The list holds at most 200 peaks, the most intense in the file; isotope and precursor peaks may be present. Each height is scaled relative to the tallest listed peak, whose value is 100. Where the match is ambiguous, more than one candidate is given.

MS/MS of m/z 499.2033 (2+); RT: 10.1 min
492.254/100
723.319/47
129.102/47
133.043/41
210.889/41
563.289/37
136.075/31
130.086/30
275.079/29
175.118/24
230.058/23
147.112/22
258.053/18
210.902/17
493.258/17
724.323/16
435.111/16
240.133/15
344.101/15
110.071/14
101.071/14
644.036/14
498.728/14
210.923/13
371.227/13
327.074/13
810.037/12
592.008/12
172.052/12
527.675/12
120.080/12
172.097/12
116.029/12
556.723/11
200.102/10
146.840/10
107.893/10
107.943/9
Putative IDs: {"C[Carbamidomethyl]NC[Carbamidomethyl]APGYR": "secure, 98%"}
Mods: carbamidomethylation on C1 and carbamidomethylation on C3; Elemental formula: C39H60N14O13S2; Calculated mass: 996.3906 Da; Intensity explained: 46%; Backbone bonds with an ion: 4 of 7; Protein match: Fibropellin-1-like (LOC116291536, A0A6P8HDS9); Position in protein: 214-221; Measured neutral mass: 996.392 Da; Order taken from the database: C1-N2, P5-Y7
Peak labels: 133.04: a1 | 136.08: Y immonium | 175.12: y1 | 258.05: b2-NH3 | 275.08: b2 | 435.11: b3 | 492.25: y4 | 493.26: y4 M+1 | 563.29: y5 | 723.32: y6 | 724.32: y6 M+1

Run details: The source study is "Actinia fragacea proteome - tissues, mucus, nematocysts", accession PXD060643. Sampled organism(s): Actinia fragacea. Proteins were subjected to digestion with trypsin. The experiment used Q Exactive HF as its mass spectrometer.